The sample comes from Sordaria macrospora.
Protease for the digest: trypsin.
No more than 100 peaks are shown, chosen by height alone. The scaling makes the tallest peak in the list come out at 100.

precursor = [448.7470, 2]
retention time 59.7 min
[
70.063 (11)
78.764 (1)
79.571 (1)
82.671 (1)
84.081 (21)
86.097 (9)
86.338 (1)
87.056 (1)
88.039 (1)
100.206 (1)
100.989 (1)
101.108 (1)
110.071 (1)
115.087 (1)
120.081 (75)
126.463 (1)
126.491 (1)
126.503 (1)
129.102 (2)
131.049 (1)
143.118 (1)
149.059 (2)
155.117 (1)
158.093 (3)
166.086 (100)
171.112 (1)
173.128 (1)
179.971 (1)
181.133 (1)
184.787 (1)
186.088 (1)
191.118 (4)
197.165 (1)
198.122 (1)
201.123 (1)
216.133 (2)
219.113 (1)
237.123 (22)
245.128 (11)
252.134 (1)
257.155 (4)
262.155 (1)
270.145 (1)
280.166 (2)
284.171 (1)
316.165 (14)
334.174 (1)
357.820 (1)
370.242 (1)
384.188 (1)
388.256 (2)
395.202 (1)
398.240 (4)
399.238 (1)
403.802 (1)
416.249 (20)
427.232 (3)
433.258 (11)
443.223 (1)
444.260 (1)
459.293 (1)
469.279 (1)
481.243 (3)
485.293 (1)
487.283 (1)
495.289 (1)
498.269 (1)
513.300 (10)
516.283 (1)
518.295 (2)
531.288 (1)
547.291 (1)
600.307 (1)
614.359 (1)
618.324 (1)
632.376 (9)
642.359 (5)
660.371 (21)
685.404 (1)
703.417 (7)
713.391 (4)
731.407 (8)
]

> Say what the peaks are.
y1	166.09
y2	237.12
y3	384.19
y4	481.24
b2	216.13
b4	416.25
b5	513.30
b5^2+	257.16
b6	660.37
b7	731.41
y2-H2O	219.11
b2-H2O	198.12
b4-H2O	398.24
b5-H2O	495.29
b6-H2O	642.36
b7-H2O	713.39
a1	101.11
a4	388.26
a6	632.38
a7	703.42
SL-CO internal	173.13
SL internal	201.12
PF internal	245.13
PFA internal	316.17
Imm-P	70.06
Imm-K-NH3	84.08
Imm-L/I	86.10
Imm-F	120.08

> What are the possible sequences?
1) KSSLPFAF	very high